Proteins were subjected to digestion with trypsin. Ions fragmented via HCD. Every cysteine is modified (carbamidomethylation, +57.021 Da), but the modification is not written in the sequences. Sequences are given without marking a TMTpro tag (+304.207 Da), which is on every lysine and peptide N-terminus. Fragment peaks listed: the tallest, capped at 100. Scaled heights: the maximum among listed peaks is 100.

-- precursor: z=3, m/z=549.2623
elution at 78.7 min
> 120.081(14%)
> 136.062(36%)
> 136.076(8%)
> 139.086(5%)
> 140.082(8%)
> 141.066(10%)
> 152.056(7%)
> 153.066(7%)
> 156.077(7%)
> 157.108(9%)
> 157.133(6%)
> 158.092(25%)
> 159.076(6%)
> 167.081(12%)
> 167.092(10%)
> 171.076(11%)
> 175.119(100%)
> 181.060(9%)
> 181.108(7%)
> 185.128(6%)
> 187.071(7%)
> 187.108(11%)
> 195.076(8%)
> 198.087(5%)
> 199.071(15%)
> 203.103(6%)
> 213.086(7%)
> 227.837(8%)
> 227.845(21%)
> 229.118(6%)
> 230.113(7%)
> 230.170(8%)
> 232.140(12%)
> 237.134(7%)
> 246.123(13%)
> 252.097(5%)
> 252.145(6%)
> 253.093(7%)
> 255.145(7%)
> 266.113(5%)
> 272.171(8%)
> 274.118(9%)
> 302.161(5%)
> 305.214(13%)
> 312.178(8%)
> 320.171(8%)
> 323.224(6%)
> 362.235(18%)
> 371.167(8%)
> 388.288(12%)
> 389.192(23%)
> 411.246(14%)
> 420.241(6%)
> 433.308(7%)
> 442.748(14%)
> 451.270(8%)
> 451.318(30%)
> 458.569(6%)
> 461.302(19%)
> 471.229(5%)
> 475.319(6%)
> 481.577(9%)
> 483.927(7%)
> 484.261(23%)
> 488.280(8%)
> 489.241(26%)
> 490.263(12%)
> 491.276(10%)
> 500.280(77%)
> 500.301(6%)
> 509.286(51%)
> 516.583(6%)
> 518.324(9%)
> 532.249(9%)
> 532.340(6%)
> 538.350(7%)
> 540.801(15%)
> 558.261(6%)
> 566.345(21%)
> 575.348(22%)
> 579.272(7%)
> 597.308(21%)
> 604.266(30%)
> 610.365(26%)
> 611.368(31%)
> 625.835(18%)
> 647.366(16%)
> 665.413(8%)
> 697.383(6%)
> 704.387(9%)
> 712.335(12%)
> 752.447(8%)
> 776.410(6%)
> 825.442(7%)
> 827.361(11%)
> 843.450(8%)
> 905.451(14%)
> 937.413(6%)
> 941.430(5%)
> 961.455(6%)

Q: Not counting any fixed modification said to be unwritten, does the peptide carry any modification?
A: No, none.

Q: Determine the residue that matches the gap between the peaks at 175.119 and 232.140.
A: Taking the difference yields 57.021, in agreement with glycine (G), residue mass 57.021.

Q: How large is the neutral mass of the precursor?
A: With 1.00728 as the proton mass, (m/z − 1.00728) × 3 = 1644.765 Da.

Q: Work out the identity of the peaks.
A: 175.119 [y1 +R]; 232.140 [y2 +G]; 489.241 [y4 +QE]; 604.266 [y5 +D]; 371.167 [y6²⁺ +H]; 362.235 [b1 +G]; 475.319 [b2 +I]; 532.340 [b3 +G]; 647.366 [b4 +D]; 776.410 [b5 +E]; 905.451 [b6 +E]; 579.272 [b8²⁺ +HD]; 157.108 [y1-H2O]; 158.092 [y1-NH3]; 471.229 [y4-H2O]; 305.214 [whole tag]

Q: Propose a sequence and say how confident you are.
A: GIGDEEHDQEGR
Chance of being right: 0.99

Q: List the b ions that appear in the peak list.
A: b1, b2, b3, b4, b5, b6 and b8.

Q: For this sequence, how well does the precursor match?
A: The error is -0.8 ppm relative to the theoretical m/z of 549.2628.